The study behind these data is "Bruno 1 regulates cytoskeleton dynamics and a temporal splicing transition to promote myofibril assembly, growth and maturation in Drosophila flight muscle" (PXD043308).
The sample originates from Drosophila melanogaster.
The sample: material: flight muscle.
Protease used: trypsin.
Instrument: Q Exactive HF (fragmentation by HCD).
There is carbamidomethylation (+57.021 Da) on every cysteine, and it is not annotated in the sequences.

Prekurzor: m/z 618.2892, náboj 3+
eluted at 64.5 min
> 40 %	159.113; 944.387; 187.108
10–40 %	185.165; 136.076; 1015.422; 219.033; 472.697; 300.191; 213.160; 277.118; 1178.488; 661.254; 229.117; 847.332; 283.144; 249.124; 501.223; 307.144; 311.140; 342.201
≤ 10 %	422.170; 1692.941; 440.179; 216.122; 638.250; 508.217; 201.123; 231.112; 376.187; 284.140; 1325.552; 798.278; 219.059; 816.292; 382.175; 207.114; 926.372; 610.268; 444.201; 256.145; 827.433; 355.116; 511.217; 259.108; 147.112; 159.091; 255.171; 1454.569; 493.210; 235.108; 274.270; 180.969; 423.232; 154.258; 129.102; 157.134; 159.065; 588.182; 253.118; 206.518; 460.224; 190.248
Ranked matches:
  SVLVEFYAPWCGHCK, 0.99
Calculated mass: 1851.8436 Da | Mass error: +1.1 ppm | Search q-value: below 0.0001 | Species: Drosophila melanogaster | Observed mass: 1851.846 Da | Order taken from the database: S1-V2, V4-E5
Matched peaks:
- y1-H2O, 129.10
- immonium Y, 136.08
- y1, 147.11
- immonium W, 159.09
- a2, 159.11
- int. VL-CO, 185.17
- b2, 187.11
- int. VE-CO, 201.12
- int. YA-CO, 207.11
- int. VL, 213.16
- int. VE, 229.12
- int. YA, 235.11
- int. EF-CO, 249.12
- int. PW-CO, 256.15
- int. EF-H2O, 259.11
- int. EF, 277.12
- int. FY-CO, 283.14
- int. PW, 284.14
- b3, 300.19
- y2, 307.14
- int. FY, 311.14
- int. LVE, 342.20
- int. CGH, 355.12
- int. VEF, 376.19
- int. FYA, 382.18
- int. EFY-H2O, 422.17
- int. EFY, 440.18
- y3, 444.20
- y7++, 472.70
- y4, 501.22
- y8++, 508.22
- int. EFYA, 511.22
- int. PWCGH, 638.25
- y5, 661.25
- int. PWCGHC, 798.28
- y6, 847.33
- y7, 944.39
- y8, 1015.42
- y9, 1178.49
- y10, 1325.55